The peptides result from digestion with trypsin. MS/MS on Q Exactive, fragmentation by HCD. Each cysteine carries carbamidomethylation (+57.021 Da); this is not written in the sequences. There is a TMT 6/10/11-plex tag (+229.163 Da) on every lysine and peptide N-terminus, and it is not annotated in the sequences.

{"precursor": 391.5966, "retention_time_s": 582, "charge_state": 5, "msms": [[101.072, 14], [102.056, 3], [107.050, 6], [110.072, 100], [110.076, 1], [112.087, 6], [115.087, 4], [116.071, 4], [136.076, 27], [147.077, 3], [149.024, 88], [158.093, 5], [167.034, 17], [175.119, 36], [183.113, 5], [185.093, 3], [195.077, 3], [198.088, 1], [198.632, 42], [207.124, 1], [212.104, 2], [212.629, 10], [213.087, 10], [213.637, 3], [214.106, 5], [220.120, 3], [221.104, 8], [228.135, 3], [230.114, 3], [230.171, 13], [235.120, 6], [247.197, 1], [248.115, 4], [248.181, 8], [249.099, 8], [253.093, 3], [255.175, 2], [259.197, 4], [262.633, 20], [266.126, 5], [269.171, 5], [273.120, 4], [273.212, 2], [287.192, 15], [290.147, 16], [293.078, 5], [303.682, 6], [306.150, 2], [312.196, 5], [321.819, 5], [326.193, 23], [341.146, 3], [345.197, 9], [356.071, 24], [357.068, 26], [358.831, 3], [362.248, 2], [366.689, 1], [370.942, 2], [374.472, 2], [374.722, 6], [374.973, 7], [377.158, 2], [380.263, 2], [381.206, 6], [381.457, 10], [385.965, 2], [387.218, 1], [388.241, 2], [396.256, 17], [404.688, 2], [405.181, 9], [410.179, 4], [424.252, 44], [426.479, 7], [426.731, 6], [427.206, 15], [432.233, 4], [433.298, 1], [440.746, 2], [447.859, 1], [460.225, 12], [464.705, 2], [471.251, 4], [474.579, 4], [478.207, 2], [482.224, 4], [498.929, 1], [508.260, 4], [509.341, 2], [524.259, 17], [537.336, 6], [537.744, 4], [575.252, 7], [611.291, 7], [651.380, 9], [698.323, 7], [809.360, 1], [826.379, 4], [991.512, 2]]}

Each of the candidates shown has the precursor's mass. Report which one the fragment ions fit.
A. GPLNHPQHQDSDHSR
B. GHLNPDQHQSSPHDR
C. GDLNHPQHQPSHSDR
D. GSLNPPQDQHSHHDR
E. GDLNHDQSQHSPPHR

B.

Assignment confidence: confident, 99%
Peak identities:
101.072	imm(Q)
110.072	imm(H)
112.087	imm(R-NH3)
158.093	y1-NH3+
175.119	y1+
185.093	int. SP
207.124	int. PH-CO
212.104	int. NP
212.629	b2++
213.087	int. PD
214.106	y3++
228.135	int. LN
230.171	tag ion
235.120	int. PH
253.093	int. HD
259.197	a1+
262.633	y4++
266.126	int. QH
269.171	b3++
273.120	y2-NH3+
287.192	b1+
290.147	y2+
306.150	y5++
321.819	y8+++
326.193	b4++
341.146	int. PDQ
374.722	b5++
396.256	a2+
404.688	y7-H2O++
405.181	y7-NH3++
410.179	y3-NH3+
424.252	b2+
427.206	y3+
432.233	b6++
478.207	int. PDQH
482.224	y8++
509.341	a3+
524.259	y4+
537.336	b3+
537.744	y9-NH3++
611.291	y5+
651.380	b4+
698.323	y6+
809.360	y7-NH3+
826.379	y7+
991.512	b7+